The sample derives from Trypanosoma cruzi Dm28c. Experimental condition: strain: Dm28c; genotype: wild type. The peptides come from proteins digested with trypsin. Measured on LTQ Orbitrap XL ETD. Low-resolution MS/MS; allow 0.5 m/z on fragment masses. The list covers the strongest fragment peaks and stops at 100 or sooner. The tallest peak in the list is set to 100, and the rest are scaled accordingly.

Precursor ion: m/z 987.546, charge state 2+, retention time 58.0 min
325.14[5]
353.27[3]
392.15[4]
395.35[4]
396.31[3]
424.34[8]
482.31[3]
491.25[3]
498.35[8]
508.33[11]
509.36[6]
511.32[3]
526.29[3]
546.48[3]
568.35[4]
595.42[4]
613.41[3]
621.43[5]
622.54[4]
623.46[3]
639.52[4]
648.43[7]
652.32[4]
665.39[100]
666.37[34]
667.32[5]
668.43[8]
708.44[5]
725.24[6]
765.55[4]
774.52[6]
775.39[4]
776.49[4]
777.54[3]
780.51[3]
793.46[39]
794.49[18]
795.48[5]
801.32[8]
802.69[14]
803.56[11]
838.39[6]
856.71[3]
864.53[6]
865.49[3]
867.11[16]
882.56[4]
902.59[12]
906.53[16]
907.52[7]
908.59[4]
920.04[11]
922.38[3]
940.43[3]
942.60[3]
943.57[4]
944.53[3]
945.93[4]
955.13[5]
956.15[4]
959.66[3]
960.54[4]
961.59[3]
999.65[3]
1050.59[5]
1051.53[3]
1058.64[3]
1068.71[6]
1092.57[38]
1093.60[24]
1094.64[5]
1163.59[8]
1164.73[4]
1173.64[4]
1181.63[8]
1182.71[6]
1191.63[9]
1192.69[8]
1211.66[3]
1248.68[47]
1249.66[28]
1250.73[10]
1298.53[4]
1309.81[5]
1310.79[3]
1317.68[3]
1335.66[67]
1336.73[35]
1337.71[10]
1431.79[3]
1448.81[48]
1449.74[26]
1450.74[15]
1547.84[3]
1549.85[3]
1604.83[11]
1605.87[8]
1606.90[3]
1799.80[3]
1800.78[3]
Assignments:
568.35: y4
665.39: y5
793.46: y6
906.53: y7
1092.57: y9
1191.63: y10
1248.68: y11
1335.66: y12
668.43: y12^2+
1448.81: y13
1547.84: y14
774.52: y14^2+
1604.83: y15
867.11: y17^2+
902.59: y18^2+
526.29: b7
639.52: b8
882.56: b11
1068.71: b13
1181.63: b14
1309.81: b15
960.54: y8-NH3
1173.64: y10-H2O
1317.68: y12-H2O
1431.79: y13-NH3
508.33: b7-H2O
621.43: b8-H2O
708.44: b9-H2O
864.53: b11-H2O
1050.59: b13-H2O
1163.59: b14-H2O
498.35: a7
666.37: y5 13C
794.49: y6 13C
865.49: b11-H2O 13C
907.52: y7 13C
961.59: y8-NH3 13C
1051.53: b13-H2O 13C
1093.60: y9 13C
1164.73: b14-H2O 13C
1182.71: b14 13C
1192.69: y10 13C
1249.66: y11 13C
1310.79: b15 13C
1336.73: y12 13C
1449.74: y13 13C
1605.87: y15 13C
Proposed peptides:
  GIAGAGVLSGVDALKPMYVR [99%]
Formula: C88H148N24O25S | Theoretical neutral mass: 1973.0768 Da | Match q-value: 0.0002 | Protein match: ADP/ATP translocase (TCDM_00508, V5BWX9) | Order not shown by the fragments: G1-I2, G4-A5, D12-A13, M17-R20